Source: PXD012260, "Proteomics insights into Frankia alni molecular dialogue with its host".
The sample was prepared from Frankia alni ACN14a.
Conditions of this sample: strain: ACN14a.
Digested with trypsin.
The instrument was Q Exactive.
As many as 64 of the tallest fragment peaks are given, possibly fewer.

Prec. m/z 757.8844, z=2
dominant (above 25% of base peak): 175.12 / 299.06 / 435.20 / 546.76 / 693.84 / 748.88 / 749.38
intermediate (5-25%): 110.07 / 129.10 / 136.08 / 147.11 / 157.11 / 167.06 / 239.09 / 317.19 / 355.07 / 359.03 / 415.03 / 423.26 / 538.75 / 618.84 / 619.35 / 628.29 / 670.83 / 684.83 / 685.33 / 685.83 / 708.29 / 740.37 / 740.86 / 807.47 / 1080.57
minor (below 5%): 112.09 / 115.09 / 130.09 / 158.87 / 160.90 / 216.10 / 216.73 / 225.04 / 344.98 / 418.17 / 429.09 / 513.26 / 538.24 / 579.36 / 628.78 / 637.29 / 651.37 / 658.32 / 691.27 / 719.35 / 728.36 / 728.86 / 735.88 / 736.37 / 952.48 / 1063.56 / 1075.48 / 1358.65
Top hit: RYDTGDRIDYLK
Conf.: 0.99
Next best: -
Mods: none; Molecular formula: C66H103N19O22; Monoisotopic mass: 1513.7525 Da; Precursor error: +1.1 ppm; Protein's organism: Frankia alni; Residues whose order the peaks leave open: Y2-D3, T4-D6, I8-D9
Fragment ions: 147.11 (y1), 423.26 (y3), 651.37 (y5), 807.47 (y6), 1080.57 (y9), 1358.65 (y11), 435.20 (b3), 708.29 (b6), 546.76 (b9++), 628.29 (b10++), 684.83 (b11++), 129.10 (y1-H2O), 130.09 (y1-NH3), 1063.56 (y9-NH3), 670.83 (y11-H2O++), 418.17 (b3-NH3), 691.27 (b6-NH3), 1075.48 (b9-NH3), 538.24 (b9-NH3++), 748.88 (precursor-H2O++), 749.38 (precursor-NH3++), 112.09 (R-NH3 immonium), 136.08 (Y immonium), 685.33 (b11++ M+1)